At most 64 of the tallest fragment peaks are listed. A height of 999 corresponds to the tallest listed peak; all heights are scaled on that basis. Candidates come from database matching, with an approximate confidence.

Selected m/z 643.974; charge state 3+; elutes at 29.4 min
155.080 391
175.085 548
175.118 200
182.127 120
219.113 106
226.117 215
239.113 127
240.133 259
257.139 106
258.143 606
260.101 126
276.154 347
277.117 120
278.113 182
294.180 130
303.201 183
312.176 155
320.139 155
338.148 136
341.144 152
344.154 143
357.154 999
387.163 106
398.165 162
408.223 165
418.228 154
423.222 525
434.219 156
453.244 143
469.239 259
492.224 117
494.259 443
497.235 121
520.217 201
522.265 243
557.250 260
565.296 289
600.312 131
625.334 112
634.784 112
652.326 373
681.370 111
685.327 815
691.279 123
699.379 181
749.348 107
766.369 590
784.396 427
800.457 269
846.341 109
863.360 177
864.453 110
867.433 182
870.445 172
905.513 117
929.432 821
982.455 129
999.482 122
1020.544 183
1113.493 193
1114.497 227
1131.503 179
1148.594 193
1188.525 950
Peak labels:
y2 294.180
y3 408.223
b4 453.244
y4 522.265
b5 600.312
b6-H2O 681.370
y5 685.327
b6 699.379
y6 784.396
y7-CH4SO 867.433
b8 870.445
b9-NH3 982.455
b9 999.482
Interpretation: ITHTFVNGEM[Oxidation]VYNNFK
Confidence: very high, 99%
Other possibilities: n/a
Modified residues: oxidation on M10 | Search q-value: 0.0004 | Neutral mass: 1928.900 Da | Order not shown by the fragments: I1-T4, N7-G8, F15-K16

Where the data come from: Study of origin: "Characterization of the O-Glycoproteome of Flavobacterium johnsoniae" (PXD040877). Sample from Flavobacterium johnsoniae UW101. Recorded for this sample: strain: UW101; material: soluble fraction; extract: SDS-PAGE gel bands, trypsin digest. Proteolysis: trypsin. The data come from Orbitrap Fusion Lumos.